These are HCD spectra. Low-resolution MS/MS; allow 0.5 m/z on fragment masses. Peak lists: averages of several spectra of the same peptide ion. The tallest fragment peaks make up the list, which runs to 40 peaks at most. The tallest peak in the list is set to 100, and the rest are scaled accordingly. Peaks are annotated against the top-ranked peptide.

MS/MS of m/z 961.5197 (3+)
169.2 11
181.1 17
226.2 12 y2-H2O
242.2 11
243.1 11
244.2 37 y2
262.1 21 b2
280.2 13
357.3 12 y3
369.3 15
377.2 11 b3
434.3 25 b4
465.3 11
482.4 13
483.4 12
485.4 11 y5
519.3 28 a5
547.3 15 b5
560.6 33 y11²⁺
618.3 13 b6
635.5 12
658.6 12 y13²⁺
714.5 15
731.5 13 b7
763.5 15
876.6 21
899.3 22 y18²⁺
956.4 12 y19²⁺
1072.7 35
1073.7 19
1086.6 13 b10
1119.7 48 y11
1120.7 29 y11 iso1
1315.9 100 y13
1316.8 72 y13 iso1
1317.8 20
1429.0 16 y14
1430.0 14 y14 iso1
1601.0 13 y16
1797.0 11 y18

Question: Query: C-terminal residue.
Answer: Residue: lysine (K).

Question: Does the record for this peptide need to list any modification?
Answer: Yes. What should be reported: oxidation on M2.

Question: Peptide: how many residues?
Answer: Length: 28 residues.

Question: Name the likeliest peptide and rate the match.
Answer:
* NM[Oxidation]DGIALLQNPVTALPVPHETAVGALPK	very strong

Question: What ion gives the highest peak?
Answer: The peak at m/z 1315.9 comes from y13, that is, the last 13 residues (PVPHETAVGALPK), charge 1+.

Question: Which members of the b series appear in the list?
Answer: b2, b3, b4, b5, b6, b7 and b10.

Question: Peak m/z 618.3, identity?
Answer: m/z 618.3 is identified as b6, representing the first 6 residues (NMDGIA), charge 1+.

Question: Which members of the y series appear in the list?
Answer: y2, y3, y5, y11, y13, y14, y16, y18 and y19.